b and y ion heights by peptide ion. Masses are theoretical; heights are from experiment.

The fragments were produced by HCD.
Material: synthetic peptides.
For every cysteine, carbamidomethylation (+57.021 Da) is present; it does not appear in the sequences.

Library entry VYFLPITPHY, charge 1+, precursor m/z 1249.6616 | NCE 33
(263.139 m/z, 3999) = b2, (319.140 m/z, 6299) = y2, (410.207 m/z, 6001) = b3, (416.193 m/z, 10000) = y3, (517.241 m/z, 2000) = y4, (523.292 m/z, 1100) = b4
(620.344 m/z, 900) = b5, (727.377 m/z, 7100) = y6, (834.476 m/z, 700) = b7, (840.461 m/z, 800) = y7, (987.530 m/z, 400) = y8, (1068.588 m/z, 600) = b9

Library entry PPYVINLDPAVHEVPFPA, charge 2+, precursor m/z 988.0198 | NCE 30
(187.108 m/z, 10000) = y2, (334.176 m/z, 600) = y3, (358.176 m/z, 800) = b3, (431.229 m/z, 2600) = y4, (457.245 m/z, 1801) = b4, (530.297 m/z, 800) = y5
(570.329 m/z, 1200) = b5, (658.854 m/z, 3601) = b12^2, (684.372 m/z, 700) = b6, (723.375 m/z, 8901) = b13^2, (772.909 m/z, 5898) = b14^2, (796.399 m/z, 600) = y7
(797.456 m/z, 700) = b7, (821.435 m/z, 800) = b15^2, (894.970 m/z, 1500) = b16^2, (895.467 m/z, 2200) = y8, (912.483 m/z, 4800) = b8, (1063.557 m/z, 1200) = y10
(1080.572 m/z, 600) = b10, (1179.641 m/z, 2500) = b11, (1316.700 m/z, 400) = b12, (1445.742 m/z, 1100) = b13, (1544.811 m/z, 1600) = b14

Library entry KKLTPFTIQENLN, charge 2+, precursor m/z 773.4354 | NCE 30
(133.061 m/z, 3333) = y1, (246.145 m/z, 3889) = y2, (257.197 m/z, 1945) = b2, (360.188 m/z, 833) = y3, (370.281 m/z, 2222) = b3, (465.295 m/z, 555) = b8^2
(471.329 m/z, 7778) = b4, (489.230 m/z, 555) = y4, (593.845 m/z, 3057) = b10^2, (617.289 m/z, 1666) = y5, (650.867 m/z, 10000) = b11^2, (707.409 m/z, 8887) = b12^2
(715.450 m/z, 1945) = b6, (730.373 m/z, 555) = y6, (816.498 m/z, 2222) = b7, (831.421 m/z, 555) = y7, (929.582 m/z, 5557) = b8, (1057.641 m/z, 2778) = b9
(1075.542 m/z, 2222) = y9, (1176.589 m/z, 555) = y10, (1186.683 m/z, 2500) = b10, (1300.726 m/z, 3057) = b11, (1413.810 m/z, 833) = b12

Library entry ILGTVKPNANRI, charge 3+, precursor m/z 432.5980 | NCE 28
(227.175 m/z, 1000) = b2, (342.693 m/z, 300) = y6^2, (406.741 m/z, 1500) = y7^2, (456.275 m/z, 500) = y8^2, (473.283 m/z, 200) = y4, (506.799 m/z, 500) = y9^2
(535.309 m/z, 10000) = y10^2, (582.846 m/z, 900) = b11^2, (587.326 m/z, 300) = y5, (591.851 m/z, 4500) = y11^2, (684.379 m/z, 9302) = y6, (812.474 m/z, 1000) = y7
(911.542 m/z, 200) = y8

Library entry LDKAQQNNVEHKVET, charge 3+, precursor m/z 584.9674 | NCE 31
(120.066 m/z, 10000) = y1, (229.118 m/z, 5713) = b2, (307.169 m/z, 2380) = y5^2, (456.730 m/z, 4285) = b8^2, (535.267 m/z, 2856) = y9^2, (556.309 m/z, 6191) = b5
(613.330 m/z, 5713) = y5, (639.315 m/z, 5713) = b11^2, (698.844 m/z, 8569) = y12^2, (703.363 m/z, 9048) = b12^2, (742.373 m/z, 8569) = y6, (752.897 m/z, 4285) = b13^2
(762.892 m/z, 6665) = y13^2, (817.418 m/z, 7144) = b14^2, (820.405 m/z, 5239) = y14^2, (912.453 m/z, 4761) = b8

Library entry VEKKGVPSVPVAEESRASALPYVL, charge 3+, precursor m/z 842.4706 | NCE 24
(132.102 m/z, 100) = y1, (231.170 m/z, 800) = y2, (462.779 m/z, 100) = b9^2, (491.286 m/z, 2300) = y4, (560.840 m/z, 100) = b11^2, (596.358 m/z, 100) = b12^2
(604.370 m/z, 300) = y5, (660.880 m/z, 100) = b13^2, (846.968 m/z, 100) = b16^2, (882.486 m/z, 200) = b17^2, (924.551 m/z, 500) = b9, (926.002 m/z, 300) = b18^2
(961.521 m/z, 2000) = b19^2, (1018.063 m/z, 10000) = b20^2, (1148.121 m/z, 3601) = b22^2, (1197.655 m/z, 400) = b23^2

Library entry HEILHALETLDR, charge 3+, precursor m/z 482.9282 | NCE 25
(175.119 m/z, 1428) = y1, (267.109 m/z, 952) = b2, (315.672 m/z, 10000) = b5^2, (351.190 m/z, 8096) = b6^2, (380.193 m/z, 476) = b3, (403.230 m/z, 476) = y3
(407.732 m/z, 2380) = b7^2, (472.253 m/z, 2856) = b8^2, (477.754 m/z, 1428) = y8^2, (493.277 m/z, 2856) = b4, (504.278 m/z, 2856) = y4, (522.777 m/z, 476) = b9^2
(590.838 m/z, 952) = y10^2, (630.336 m/z, 952) = b5, (633.320 m/z, 4285) = y5, (636.833 m/z, 952) = b11^2, (655.359 m/z, 1428) = y11^2, (746.404 m/z, 3333) = y6
(817.441 m/z, 2380) = y7

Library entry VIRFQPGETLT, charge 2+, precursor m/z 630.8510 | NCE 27
(120.066 m/z, 1000) = y1, (213.160 m/z, 400) = b2, (233.150 m/z, 2100) = y2, (334.197 m/z, 300) = y3, (369.261 m/z, 700) = b3, (371.224 m/z, 300) = b6^2
(399.735 m/z, 600) = b7^2, (464.256 m/z, 1899) = b8^2, (514.780 m/z, 4199) = b9^2, (516.329 m/z, 500) = b4, (571.322 m/z, 700) = b10^2, (617.314 m/z, 3601) = y6
(644.388 m/z, 10000) = b5, (741.441 m/z, 300) = b6, (798.462 m/z, 1000) = b7, (927.505 m/z, 3999) = b8, (1028.552 m/z, 6499) = b9, (1048.542 m/z, 500) = y9
(1141.636 m/z, 1200) = b10